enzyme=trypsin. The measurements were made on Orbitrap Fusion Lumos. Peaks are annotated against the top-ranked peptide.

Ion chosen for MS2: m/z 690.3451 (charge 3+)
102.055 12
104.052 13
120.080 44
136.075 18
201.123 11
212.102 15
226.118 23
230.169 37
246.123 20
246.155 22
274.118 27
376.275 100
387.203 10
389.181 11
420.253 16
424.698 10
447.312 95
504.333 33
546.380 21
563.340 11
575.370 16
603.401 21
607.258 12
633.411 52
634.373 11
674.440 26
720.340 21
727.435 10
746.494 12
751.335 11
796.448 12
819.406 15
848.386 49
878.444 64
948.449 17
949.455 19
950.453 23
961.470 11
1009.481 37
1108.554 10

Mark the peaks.
102.06 imm E; 104.05 imm M; 120.08 imm F; 230.17 tag ion; 246.16 y2; 424.70 y7++; 563.34 b3; 634.37 b4; 751.34 y6; 848.39 y7; 878.44 b6; 961.47 y8; 1009.48 b7; 1108.55 b8

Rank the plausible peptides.
(tmt)-VSFAEDMVLPENFDAR
Certainty: 99%